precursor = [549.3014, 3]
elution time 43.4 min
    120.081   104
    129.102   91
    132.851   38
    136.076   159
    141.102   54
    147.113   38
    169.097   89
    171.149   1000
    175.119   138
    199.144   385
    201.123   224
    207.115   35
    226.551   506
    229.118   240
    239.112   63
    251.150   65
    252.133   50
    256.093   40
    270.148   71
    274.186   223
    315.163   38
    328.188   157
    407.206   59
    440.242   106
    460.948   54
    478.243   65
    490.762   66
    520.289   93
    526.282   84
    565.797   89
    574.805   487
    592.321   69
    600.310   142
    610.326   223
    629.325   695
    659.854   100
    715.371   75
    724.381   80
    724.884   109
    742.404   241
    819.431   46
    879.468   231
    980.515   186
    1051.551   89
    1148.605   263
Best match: VVEVAPATHLPEEVR (confidence 99%)
Mods: none
Formula: C73H120N20O23
Error: -0.7 ppm
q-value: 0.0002
Observed mass: 1644.882 Da
Marked peaks: y(1) = 175.119, y(2) = 274.186, y(5) = 629.325, y(5) 2+ = 315.163, y(6) = 742.404, y(7) = 879.468, y(7) 2+ = 440.242, y(8) = 980.515, y(8) 2+ = 490.762, y(9) = 1051.551, y(9) 2+ = 526.282, y(10) = 1148.605, y(10) 2+ = 574.805, y(11) 2+ = 610.326, y(12) 2+ = 659.854, y(13) 2+ = 724.381, b(2) = 199.144, b(3) = 328.188, y(10)-H2O 2+ = 565.797, y(13)-H2O 2+ = 715.371, a(2) = 171.149, int(AP-CO) = 141.102, int(AP) = 169.097, int(VE-CO) = 201.123, int(VE) = 229.118, int(TH) = 239.112, int(HL) = 251.150, int(PATH) = 407.206, int(PATHL) = 520.289, y(13) 2+ isotope = 724.884

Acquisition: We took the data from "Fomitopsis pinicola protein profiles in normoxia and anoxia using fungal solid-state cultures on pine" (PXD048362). The specimen is from Fomitopsis pinicola. Protein cleavage by trypsin. Recorded on Orbitrap Exploris 480.